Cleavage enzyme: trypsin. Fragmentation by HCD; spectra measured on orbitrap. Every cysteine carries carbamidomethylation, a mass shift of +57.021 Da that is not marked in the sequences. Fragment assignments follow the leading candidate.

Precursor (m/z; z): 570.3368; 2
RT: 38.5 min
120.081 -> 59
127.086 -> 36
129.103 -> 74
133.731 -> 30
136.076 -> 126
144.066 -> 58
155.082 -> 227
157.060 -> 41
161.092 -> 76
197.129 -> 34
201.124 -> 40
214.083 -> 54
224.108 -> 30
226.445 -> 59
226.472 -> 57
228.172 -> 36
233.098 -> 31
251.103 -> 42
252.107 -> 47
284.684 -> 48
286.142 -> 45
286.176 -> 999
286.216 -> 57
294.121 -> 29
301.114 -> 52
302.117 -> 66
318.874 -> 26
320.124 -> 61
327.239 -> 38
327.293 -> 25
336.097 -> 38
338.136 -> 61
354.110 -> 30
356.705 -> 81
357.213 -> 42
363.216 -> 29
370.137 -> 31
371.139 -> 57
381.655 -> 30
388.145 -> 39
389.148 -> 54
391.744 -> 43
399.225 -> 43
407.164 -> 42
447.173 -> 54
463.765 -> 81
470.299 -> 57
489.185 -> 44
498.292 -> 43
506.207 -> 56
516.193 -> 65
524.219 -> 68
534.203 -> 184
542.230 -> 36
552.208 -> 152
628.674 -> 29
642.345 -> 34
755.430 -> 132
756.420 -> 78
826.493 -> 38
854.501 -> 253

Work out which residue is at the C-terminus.
Leucine or isoleucine (L/I)

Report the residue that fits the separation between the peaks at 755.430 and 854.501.
The distance between the peaks is 99.071, which fits the residue mass of valine (V), 99.068.

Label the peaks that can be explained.
m/z 286.176: y(3)
m/z 228.172: b(2)
m/z 357.213: b(3)
m/z 470.299: b(4)
m/z 755.430: b(7)
m/z 854.501: b(8)
m/z 286.142: internal-VGE
m/z 399.225: internal-EIVG

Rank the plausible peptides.
VKEIVGEVPGL (prob. 0.98)

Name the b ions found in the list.
b2, b3, b4, b7 and b8.

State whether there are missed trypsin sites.
It contains 1, located after K2.

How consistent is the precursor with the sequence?
The theoretical m/z is 570.3372, which gives an error of -0.6 ppm.